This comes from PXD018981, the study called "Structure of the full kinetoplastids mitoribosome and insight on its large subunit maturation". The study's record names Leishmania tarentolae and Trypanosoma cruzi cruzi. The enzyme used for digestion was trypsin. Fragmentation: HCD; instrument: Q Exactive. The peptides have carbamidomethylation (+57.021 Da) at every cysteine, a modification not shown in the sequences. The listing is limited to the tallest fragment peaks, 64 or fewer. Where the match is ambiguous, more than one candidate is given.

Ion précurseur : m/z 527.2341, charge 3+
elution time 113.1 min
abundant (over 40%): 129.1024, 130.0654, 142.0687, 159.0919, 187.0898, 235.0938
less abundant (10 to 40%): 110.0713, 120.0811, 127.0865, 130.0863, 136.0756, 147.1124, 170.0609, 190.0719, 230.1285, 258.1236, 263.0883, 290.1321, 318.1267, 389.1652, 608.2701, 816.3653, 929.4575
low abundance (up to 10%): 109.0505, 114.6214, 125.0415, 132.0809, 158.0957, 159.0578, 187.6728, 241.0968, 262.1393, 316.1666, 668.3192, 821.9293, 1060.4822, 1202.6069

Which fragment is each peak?
y1 +K = 147.1124, y2 +D = 262.1393, y5 +NTM = 608.2701, y7 +AH = 816.3653, y8 +L = 929.4575, y9 +M = 1060.4822, b2 +MM = 263.0883, y1-H2O = 129.1024, y1-NH3 = 130.0863, a2 = 235.0938, int. AML = 316.1666, int. MWA = 389.1652, imm H = 110.0713, imm W = 159.0919

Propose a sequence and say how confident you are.
* MMWAMLAHNTMDK [0.99]

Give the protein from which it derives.
2-oxoisovalerate dehydrogenase subunit alpha (LtaPh_2116300, A0A640KG17, Leishmania tarentolae), residues 124 to 136.

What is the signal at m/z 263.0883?
That peak, m/z 263.0883, is b2: the first 2 residues (MM), charge 1+.

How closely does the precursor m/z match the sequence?
The calculated m/z is 527.2345, so the error is -0.7 ppm.

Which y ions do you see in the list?
y1, y2, y5, y7, y8 and y9.